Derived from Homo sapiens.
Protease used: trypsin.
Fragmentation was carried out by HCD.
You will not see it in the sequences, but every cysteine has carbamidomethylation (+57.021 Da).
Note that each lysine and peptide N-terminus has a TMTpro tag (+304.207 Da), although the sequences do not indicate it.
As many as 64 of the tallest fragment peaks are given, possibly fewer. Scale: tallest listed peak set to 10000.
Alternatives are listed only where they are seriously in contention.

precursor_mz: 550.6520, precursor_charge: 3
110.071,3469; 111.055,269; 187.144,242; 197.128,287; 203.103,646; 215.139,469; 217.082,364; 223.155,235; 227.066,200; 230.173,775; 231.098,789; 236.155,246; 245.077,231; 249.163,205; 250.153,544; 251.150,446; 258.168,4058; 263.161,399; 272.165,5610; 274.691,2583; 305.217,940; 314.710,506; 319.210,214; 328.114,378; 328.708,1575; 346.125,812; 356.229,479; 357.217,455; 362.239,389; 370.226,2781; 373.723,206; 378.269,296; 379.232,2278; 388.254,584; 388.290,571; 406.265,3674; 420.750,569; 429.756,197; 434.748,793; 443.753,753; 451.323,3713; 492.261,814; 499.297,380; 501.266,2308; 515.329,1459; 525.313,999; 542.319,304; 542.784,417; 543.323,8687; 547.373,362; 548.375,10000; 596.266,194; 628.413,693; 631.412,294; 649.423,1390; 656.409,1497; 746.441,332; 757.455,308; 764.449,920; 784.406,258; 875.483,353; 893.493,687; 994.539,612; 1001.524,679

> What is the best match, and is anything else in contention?
THLTEDTPK
Conf.: 99%

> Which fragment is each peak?
immonium H = 110.071, int LT-CO = 187.144, int LT-H2O = 197.128, int TE-CO = 203.103, int LT = 215.139, int DT = 217.082, int HL-CO = 223.155, int ED-H2O = 227.066, int TE = 231.098, int ED = 245.077, int HL = 251.150, b2-H2O++ = 263.161, b2++ = 272.165, y2++ = 274.691, whole tag = 305.217, int TED-H2O = 328.114, b3++ = 328.708, int TED = 346.125, b4-H2O++ = 370.226, y4-H2O++ = 373.723, a1 = 378.269, b4++ = 379.232, b1 = 406.265, b5-H2O++ = 434.748, b5++ = 443.753, y1 = 451.323, b6-H2O++ = 492.261, b6++ = 501.266, a2 = 515.329, b2-H2O = 525.313, b7-H2O++ = 542.784, b2 = 543.323, y2 = 548.375, a3 = 628.413, y3-H2O = 631.412, y3 = 649.423, b3 = 656.409, y4-H2O = 746.441, b4 = 757.455, y4 = 764.449, y5-H2O = 875.483, y5 = 893.493, y6 = 994.539, b6 = 1001.524

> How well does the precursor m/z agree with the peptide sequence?
m/z (calc) = 550.6500; error = +3.7 ppm.